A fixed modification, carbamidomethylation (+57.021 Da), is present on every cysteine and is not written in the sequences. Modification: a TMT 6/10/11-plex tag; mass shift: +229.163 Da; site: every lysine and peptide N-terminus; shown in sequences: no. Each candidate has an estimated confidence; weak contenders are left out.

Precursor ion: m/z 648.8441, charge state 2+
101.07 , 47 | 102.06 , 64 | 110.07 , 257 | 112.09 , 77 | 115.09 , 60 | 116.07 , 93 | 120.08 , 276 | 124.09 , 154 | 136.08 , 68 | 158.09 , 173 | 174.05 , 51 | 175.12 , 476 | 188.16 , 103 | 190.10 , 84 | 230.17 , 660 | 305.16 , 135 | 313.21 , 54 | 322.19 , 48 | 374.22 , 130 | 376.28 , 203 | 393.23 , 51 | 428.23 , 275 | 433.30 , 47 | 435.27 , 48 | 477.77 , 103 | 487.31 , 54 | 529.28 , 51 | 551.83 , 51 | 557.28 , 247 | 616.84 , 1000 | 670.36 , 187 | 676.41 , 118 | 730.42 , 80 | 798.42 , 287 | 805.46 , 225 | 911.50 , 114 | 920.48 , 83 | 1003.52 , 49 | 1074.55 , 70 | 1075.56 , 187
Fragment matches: 175.12 = y1 +R; 322.19 = y2 +F; 435.27 = y3 +L; 676.41 = y5 +LQ; 805.46 = y6 +E; 920.48 = y7 +D; 158.09 = y1-NH3; 305.16 = y2-NH3; 428.23 = b2-CH4SO; 557.28 = b3-CH4SO; 670.36 = b4-CH4SO; 798.42 = b5-CH4SO; 911.50 = b6-CH4SO; 616.84 = parent-CH4SO^2+; 101.07 = Imm-Q; 102.06 = Imm-E; 112.09 = Imm-R-NH3; 120.08 = Imm-F; 230.17 = intact tag
Candidate sequences:
1. M(ox)DELQLFR, probability 99%
Mods: oxidation on M1
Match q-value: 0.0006
From protein: Transitional endoplasmic reticulum ATPase (Vcp, Q01853)
Species: Mus musculus
Measured neutral mass: 1295.674 Da

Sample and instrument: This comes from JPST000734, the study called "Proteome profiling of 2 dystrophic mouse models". Material from Mus musculus was analysed. Conditions of this sample: strain: C57BL/6 background; material: tibialis anterior muscle; health: mixed: healthy and Duchenne muscular dystrophy models; multiplexed genotypes: wild type, mdx, mdx52 (3 mice each); fraction: IEF fraction 53. Proteins were proteolysed with trypsin. The fragmentation method was HCD, and the measurements were made on Q Exactive.